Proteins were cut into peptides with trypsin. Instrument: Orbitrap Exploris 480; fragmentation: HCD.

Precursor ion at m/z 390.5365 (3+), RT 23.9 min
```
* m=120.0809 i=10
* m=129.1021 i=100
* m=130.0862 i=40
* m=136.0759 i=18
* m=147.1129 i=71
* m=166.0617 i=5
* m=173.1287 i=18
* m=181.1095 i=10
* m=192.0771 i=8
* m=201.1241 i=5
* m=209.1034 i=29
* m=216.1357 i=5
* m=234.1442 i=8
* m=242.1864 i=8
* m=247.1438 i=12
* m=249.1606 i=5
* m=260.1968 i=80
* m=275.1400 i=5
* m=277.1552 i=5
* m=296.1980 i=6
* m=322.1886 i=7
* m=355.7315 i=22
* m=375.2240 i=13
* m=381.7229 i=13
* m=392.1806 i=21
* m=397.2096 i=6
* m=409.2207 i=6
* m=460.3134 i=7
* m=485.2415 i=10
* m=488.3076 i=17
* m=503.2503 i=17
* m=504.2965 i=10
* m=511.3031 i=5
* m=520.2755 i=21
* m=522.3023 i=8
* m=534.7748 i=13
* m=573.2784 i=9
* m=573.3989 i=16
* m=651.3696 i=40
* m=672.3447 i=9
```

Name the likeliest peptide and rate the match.
TVRPGFDYSK
Confidence: 99%

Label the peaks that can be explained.
120.0809 is immonium F, 129.1021 is y1-H2O, 130.0862 is y1-NH3, 136.0759 is immonium Y, 147.1129 is y1, 173.1287 is a2, 201.1241 is b2, 216.1357 is y2-H2O, 234.1442 is y2, 247.1438 is b5-H2O++, 397.2096 is y3, 485.2415 is y8++, 503.2503 is b9-H2O++, 511.3031 is b5, 534.7748 is y9++
Probably co-isolated: AHISLIK (2+), giving 209.1034 is b2, 260.1968 is y2, 322.1886 is b3, 409.2207 is b4, 460.3134 is y4, 522.3023 is b5, 573.3989 is y5